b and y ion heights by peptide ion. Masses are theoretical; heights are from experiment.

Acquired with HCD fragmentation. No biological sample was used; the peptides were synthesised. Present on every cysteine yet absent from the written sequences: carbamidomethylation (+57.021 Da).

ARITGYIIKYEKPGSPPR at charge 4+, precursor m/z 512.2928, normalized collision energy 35
[175.119, 160] y1
[185.116, 50] y3++
[228.146, 40] b2
[228.632, 10] y4++
[272.172, 100] y2
[305.669, 539] y6++
[331.685, 40] b6++
[341.230, 20] b3
[369.224, 360] y3
[369.716, 170] y7++
[386.880, 110] y10+++
[388.227, 20] b7++
[424.575, 60] y11+++
[434.238, 30] y8++
[442.277, 20] b4
[456.257, 190] y4
[462.270, 10] y12+++
[499.299, 300] b5
[511.964, 60] b13+++
[513.278, 470] y5
[515.769, 330] y9++
[579.817, 500] y10++
[590.348, 50] b10++
[592.333, 50] b16+++
[610.331, 999] y6
[636.359, 170] y11++
[654.869, 50] b11++
[662.362, 789] b6
[692.901, 30] y12++
[718.917, 60] b12++
[738.426, 100] y7
[775.446, 420] b7
[802.943, 10] y14++
[867.468, 90] y8
[888.530, 160] b8
[1016.625, 40] b9
[1030.532, 110] y9
[1179.688, 10] b10
[1308.731, 10] b11

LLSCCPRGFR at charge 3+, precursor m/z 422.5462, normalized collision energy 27
[175.119, 20] y1
[227.175, 40] b2
[396.700, 10] y6++
[476.716, 50] y7++
[520.232, 999] y8++
[576.774, 340] y9++

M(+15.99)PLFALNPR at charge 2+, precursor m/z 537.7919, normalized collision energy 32
[175.119, 30] y1
[245.095, 240] b2
[272.172, 140] y2
[358.180, 210] b3
[386.215, 110] y3
[464.274, 100] y8++
[499.299, 330] y4
[505.248, 40] b4
[570.336, 589] y5
[576.285, 20] b5
[717.404, 999] y6
[830.488, 370] y7
[927.541, 240] y8

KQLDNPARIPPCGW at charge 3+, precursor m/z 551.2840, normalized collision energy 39
[205.097, 999] y1
[257.161, 121] b2
[262.119, 637] y2
[370.245, 103] b3
[422.149, 69] y3
[462.257, 603] b8++
[485.272, 138] b4
[518.799, 517] b9++
[519.202, 121] y4
[567.325, 138] b10++
[599.315, 155] b5
[615.851, 17] b11++
[616.255, 189] y5
[695.867, 34] b12++
[696.367, 52] b6
[767.405, 34] b7
[885.440, 69] y7
[923.506, 138] b8
[1036.590, 69] b9

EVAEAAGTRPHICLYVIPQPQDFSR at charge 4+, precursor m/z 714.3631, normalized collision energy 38
[175.119, 100] y1
[229.118, 100] b2
[262.151, 40] y2
[300.155, 60] b3
[375.182, 140] y6++
[409.219, 250] y3
[429.198, 50] b4
[487.738, 30] y8++
[500.235, 30] b5
[524.246, 130] y4
[560.281, 90] b11++
[571.272, 30] b6
[593.814, 30] y10++
[616.823, 60] b12++
[652.305, 110] y5
[696.838, 350] b13++
[749.358, 999] y6
[753.380, 310] b14++
[811.903, 40] y13++
[834.912, 190] b15++
[868.445, 10] y14++
[877.416, 40] y7
[884.446, 50] b16++
[885.442, 90] b9
[974.469, 300] y8
[1119.554, 50] b11
[1232.638, 40] b12
[1340.663, 10] b24++

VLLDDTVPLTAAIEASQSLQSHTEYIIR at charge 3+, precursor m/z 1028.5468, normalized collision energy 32
[175.119, 206] y1
[213.160, 412] b2
[288.203, 72] y2
[326.244, 41] b3
[401.287, 41] y3
[441.271, 62] b4
[564.350, 41] y4
[657.345, 124] b6
[693.393, 31] y5
[756.414, 41] b7
[794.441, 62] y6
[881.442, 82] y15++
[931.500, 82] y7
[937.984, 51] y16++
[973.503, 82] y17++
[1009.021, 51] y18++
[1018.532, 155] y8
[1059.545, 82] y19++
[1146.590, 113] y9
[1164.613, 999] y21++
[1214.148, 72] y22++
[1259.674, 93] y10
[1322.185, 51] y24++
[1346.706, 124] y11
[1379.698, 62] y25++
[1398.719, 41] b26++
[1436.240, 41] y26++
[1474.765, 62] y12
[1561.797, 113] y13
[1632.834, 124] y14
[1761.877, 103] y15
[1945.998, 62] y17

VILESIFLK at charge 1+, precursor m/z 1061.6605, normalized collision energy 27
[147.113, 50] y1
[213.160, 100] b2
[260.197, 40] y2
[326.244, 100] b3
[407.265, 889] y3
[455.286, 210] b4
[520.349, 290] y4
[542.318, 549] b5
[607.381, 579] y5
[655.403, 709] b6
[736.424, 260] y6
[802.471, 999] b7
[849.508, 360] y7
[915.555, 290] b8
[962.592, 40] y8

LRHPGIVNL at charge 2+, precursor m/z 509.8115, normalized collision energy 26
[132.102, 58] y1
[246.145, 395] y2
[270.192, 93] b2
[281.166, 58] b5++
[337.708, 302] b6++
[345.213, 139] y3
[387.243, 441] b7++
[407.251, 407] b3
[444.264, 999] b8++
[453.269, 151] y8++
[504.304, 23] b4
[515.319, 12] y5
[561.326, 105] b5
[612.372, 314] y6
[674.410, 453] b6
[749.430, 46] y7
[773.478, 662] b7
[887.521, 93] b8
[905.532, 23] y8